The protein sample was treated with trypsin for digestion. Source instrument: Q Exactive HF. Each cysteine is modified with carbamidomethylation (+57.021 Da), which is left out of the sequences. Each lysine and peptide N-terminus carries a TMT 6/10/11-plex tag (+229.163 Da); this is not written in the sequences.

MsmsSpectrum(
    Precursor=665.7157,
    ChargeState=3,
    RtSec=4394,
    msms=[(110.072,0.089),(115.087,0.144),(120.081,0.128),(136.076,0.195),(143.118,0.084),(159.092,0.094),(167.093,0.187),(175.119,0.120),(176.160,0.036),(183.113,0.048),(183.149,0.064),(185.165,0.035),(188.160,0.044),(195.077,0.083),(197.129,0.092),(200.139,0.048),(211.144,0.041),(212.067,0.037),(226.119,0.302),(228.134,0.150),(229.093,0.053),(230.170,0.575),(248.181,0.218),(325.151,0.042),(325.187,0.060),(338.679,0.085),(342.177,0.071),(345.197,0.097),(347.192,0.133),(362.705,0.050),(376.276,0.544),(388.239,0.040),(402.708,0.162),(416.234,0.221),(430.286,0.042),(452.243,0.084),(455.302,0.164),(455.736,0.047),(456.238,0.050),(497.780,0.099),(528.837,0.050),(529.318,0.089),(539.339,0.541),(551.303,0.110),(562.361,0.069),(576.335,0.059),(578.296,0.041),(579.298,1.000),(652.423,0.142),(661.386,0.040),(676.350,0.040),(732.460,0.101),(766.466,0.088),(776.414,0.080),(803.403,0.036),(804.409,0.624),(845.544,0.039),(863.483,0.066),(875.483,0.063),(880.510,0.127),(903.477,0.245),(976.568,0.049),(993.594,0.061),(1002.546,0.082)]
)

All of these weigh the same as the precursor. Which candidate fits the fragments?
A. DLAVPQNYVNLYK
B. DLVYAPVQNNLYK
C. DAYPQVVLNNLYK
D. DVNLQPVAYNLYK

(C)

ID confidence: confident
Assigned peaks:
| m/z | ion |
|---|---|
| 579.30 | b(3) |
| 804.41 | b(5) |
| 230.17 | whole tag |
| 376.28 | y(1) |
| 539.34 | y(2) |
| 226.12 | int PQ |
| 903.48 | b(6) |
| 416.23 | b(2) |
| 136.08 | immonium Y |
| 228.13 | int QV |
| 652.42 | y(3) |
| 880.51 | y(5) |
| 551.30 | a(3) |
| 345.20 | b(1) |
| 766.47 | y(4) |
| 1002.55 | b(7) |
| 776.41 | a(5) |
| 342.18 | int LNN |
| 863.48 | y(5)-NH3 |
| 875.48 | a(6) |
| 993.59 | y(6) |
| 325.19 | int PQV |
| 229.09 | int NN |
| 976.57 | y(6)-NH3 |
| 200.14 | int QV-CO |
| 388.24 | a(2) |
| 676.35 | b(4) |